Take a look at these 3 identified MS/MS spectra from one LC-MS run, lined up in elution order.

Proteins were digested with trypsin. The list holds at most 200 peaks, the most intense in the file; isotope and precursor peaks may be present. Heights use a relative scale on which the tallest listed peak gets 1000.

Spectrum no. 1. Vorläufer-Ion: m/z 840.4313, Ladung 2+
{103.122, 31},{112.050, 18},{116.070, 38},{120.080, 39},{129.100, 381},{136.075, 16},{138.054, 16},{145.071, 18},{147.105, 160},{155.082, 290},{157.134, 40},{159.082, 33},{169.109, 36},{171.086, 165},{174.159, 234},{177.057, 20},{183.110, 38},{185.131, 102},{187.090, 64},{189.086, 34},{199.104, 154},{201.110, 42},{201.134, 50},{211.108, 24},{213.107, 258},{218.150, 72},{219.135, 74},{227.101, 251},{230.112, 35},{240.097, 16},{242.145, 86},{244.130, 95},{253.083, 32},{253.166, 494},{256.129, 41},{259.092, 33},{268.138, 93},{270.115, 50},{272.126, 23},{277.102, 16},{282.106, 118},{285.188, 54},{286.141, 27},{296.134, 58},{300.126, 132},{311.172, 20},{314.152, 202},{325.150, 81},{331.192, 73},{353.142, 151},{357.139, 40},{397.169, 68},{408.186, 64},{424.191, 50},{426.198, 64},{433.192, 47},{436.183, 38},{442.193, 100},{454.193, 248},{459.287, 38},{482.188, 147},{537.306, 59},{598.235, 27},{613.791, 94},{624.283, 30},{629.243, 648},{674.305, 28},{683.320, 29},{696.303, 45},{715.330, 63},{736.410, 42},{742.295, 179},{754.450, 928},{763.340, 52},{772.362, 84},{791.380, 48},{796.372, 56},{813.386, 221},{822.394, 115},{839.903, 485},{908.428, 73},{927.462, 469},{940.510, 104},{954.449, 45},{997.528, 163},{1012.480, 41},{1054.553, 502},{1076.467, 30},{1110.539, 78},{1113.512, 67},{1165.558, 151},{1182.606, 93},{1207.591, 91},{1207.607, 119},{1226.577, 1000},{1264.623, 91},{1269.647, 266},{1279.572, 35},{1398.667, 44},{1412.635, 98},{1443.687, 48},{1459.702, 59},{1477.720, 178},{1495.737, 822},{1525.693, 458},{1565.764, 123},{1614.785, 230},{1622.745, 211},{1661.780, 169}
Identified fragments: y2 +AK (218.150), y5 +GAL (459.287), y8 +PPT (754.450), y10 +GE (940.510), y11 +G (997.528), y12 +G (1054.553), y13 +Q (1182.606), y14 +S (1269.647), y15 +E (1398.667), y16 +P (1495.737), b2 +LA (185.131), y16-18 (1477.720), b10-18 (908.428), a2 (157.134), internal TGA (230.112), internal PTG (256.129), internal PESQ (442.193), internal PPTGAL (537.306)
Candidate peptides: {"LAPESQGGGEPPTGALAK": 0.99}
Molecular formula: C72H118N20O26
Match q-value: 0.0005
Observed mass: 1678.848 Da

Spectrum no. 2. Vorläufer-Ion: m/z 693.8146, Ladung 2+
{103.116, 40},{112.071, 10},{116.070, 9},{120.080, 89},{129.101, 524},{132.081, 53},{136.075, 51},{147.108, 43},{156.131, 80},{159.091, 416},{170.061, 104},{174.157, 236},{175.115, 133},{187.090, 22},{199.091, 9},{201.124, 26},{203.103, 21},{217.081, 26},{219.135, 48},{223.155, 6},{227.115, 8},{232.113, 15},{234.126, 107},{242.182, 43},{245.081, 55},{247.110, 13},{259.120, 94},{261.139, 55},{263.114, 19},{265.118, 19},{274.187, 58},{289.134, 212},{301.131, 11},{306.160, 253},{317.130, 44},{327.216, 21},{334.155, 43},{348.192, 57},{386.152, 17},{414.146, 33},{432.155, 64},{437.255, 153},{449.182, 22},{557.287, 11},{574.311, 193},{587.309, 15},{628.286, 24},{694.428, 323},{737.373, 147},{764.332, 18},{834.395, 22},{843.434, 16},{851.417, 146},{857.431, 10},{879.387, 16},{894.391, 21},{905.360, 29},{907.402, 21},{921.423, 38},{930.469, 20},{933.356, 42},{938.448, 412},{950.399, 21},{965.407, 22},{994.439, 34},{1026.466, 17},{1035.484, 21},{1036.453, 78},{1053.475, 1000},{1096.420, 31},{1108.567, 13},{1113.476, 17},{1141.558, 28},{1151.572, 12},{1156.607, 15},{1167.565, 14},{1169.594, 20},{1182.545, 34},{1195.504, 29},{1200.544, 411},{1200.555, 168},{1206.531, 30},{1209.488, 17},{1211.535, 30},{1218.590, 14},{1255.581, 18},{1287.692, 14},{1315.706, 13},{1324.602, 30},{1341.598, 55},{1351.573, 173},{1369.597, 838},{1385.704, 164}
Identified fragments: y2 +VR (274.187), y3 +Y (437.255), y4 +H (574.311), y5 +Y (737.373), y6 +N (851.417), y7 +S (938.448), y8 +D (1053.475), y9 +F (1200.544), b2 +WF (334.155), b3 +D (449.182), y4-17 (557.287), y6-17 (834.395), y7-17 (921.423), y8-17 (1036.453), b7-17 (933.356), b8-17 (1096.420), a2 (306.160), internal YH (301.131), Imm-F (120.080), Imm-Y (136.075), Imm-W (159.091)
Candidate peptides: {"WFDSNYHYVR": 0.99}
Molecular formula: C66H83N17O17
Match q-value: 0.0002
Observed mass: 1385.615 Da

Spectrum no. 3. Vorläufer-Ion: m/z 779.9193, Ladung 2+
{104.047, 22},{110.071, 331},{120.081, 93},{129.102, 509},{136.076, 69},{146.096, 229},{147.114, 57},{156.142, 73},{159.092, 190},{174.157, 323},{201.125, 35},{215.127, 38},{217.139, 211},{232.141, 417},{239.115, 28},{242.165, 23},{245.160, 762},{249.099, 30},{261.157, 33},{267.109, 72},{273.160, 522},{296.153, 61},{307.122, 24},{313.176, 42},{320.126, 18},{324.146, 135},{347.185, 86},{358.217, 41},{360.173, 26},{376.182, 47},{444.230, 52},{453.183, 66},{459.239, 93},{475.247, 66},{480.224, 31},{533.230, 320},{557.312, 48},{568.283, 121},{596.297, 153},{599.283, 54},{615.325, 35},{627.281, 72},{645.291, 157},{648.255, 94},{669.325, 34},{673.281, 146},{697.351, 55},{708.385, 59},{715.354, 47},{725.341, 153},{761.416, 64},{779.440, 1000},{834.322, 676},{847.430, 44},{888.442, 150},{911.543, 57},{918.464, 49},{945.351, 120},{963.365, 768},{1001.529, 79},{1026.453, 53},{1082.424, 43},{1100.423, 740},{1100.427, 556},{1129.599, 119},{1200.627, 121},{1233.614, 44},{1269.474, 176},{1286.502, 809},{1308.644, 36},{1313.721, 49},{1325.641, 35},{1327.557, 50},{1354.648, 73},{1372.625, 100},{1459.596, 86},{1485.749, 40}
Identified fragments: y1 +K (147.114), y2 +N (261.157), y3 +D (376.182), y4 +V (475.247), y8 (888.442), y9 +I (1001.529), y11 +GA (1129.599), y12 +A (1200.627), y13 +I (1313.721), b3 +MII (358.217), b6 +AGA (557.312), y1-18 (129.102), a2 (217.139)
Candidate peptides: {"MIIAGAIGQEVVDNK at M+1": 0.90}
Molecular formula: C67H116N18O22S
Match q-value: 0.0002
Observed mass: 1557.824 Da (M+1 peak)